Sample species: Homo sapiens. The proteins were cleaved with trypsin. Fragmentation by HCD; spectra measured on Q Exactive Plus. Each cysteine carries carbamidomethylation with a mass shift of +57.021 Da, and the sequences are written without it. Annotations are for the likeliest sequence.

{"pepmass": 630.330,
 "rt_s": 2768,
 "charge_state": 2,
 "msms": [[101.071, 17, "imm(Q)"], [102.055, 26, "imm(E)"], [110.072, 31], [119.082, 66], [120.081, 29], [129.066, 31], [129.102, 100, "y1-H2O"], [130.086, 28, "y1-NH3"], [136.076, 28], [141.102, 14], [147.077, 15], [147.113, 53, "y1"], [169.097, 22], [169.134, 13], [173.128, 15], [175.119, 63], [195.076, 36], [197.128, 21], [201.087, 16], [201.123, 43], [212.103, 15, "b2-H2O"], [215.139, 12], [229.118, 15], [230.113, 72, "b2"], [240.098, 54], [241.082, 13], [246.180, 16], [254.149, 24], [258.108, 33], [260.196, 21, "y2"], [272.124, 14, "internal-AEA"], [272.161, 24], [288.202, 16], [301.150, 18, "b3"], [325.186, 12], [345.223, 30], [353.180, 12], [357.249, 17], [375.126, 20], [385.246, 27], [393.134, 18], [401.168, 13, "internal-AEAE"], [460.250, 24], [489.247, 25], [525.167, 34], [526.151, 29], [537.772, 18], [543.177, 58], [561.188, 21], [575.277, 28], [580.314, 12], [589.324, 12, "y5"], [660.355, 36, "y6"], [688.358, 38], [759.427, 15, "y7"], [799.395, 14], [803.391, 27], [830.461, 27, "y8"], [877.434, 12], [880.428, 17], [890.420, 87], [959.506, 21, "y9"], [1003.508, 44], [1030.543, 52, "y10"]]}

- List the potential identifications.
    TQAEAVAEAELK, probability 99%
Another precursor seems to contribute: EQISDIDDAVR/2 at m/z 630.81, with y1 175.12, b2 258.11, y3 345.22, y4 460.25, y5 575.28, y6 688.36, y7 803.39, y8 890.42, y9 1003.51